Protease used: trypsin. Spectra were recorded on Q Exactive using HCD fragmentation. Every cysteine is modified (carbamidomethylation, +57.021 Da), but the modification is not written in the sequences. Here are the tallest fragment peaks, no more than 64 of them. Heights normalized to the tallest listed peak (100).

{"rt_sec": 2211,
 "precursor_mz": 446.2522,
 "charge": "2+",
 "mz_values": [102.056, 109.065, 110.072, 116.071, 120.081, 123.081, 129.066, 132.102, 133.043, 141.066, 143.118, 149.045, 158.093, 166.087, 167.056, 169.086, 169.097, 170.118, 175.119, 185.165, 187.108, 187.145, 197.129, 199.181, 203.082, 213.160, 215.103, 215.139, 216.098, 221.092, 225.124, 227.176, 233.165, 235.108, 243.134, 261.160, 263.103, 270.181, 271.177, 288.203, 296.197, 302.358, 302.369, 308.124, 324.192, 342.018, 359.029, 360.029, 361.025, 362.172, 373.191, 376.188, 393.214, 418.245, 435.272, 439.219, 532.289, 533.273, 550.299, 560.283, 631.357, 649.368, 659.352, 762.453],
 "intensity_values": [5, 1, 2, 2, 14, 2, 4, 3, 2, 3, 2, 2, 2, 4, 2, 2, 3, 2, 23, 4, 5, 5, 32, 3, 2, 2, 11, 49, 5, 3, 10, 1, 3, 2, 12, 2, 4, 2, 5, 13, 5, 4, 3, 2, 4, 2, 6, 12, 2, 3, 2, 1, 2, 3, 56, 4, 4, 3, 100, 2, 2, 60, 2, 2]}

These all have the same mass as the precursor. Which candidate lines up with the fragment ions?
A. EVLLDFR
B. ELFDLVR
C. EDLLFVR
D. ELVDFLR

D fits best. b and y ion matches: 3 for A, 4 for B, 2 for C and 7 for D.

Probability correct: 99%
Peak labels: 102.056 [a1], 120.081 [immonium F], 158.093 [y1-NH3], 175.119 [y1], 185.165 [int LV-CO], 187.108 [int VD-CO], 213.160 [int LV], 215.103 [int VD], 215.139 [a2], 225.124 [b2-H2O], 233.165 [int FL-CO], 235.108 [int DF-CO], 243.134 [b2], 261.160 [int FL], 263.103 [int DF], 271.177 [y2-NH3], 288.203 [y2], 324.192 [b3-H2O], 362.172 [int VDF], 376.188 [int DFL], 418.245 [y3-NH3], 435.272 [y3], 439.219 [b4-H2O], 532.289 [y4-H2O], 533.273 [y4-NH3], 550.299 [y4], 631.357 [y5-H2O], 649.368 [y5], 762.453 [y6]